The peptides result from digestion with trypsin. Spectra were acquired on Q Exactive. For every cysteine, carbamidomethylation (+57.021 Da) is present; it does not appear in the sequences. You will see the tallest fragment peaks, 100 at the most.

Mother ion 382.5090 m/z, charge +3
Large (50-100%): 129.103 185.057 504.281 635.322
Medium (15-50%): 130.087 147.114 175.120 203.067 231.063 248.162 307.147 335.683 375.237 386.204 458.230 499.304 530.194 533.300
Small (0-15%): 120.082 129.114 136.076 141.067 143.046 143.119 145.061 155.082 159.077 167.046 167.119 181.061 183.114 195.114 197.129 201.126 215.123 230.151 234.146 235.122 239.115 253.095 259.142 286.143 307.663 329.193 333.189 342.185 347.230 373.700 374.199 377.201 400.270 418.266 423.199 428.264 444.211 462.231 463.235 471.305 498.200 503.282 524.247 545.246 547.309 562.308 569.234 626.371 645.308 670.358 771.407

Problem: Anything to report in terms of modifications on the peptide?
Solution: No modifications to list.

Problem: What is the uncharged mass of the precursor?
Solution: 1144.505 Da [(m/z − 1.00728) × 3].

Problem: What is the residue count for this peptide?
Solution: It contains 11 residues.

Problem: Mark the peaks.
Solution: 147.11 (y1) | 248.16 (y2) | 347.23 (y3) | 418.27 (y4) | 533.30 (y5) | 670.36 (y6) | 335.68 (y6^2+) | 771.41 (y7) | 386.20 (y7^2+) | 458.23 (y9^2+) | 231.06 (b2) | 129.10 (y1-18) | 130.09 (y1-17) | 230.15 (y2-18) | 201.13 (y4-17^2+) | 377.20 (y7-18^2+) | 203.07 (a2) | 286.14 (DAV internal) | 423.20 (HDAV internal)

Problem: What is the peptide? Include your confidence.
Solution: DDGSTHDAVTK
Probability correct: 99%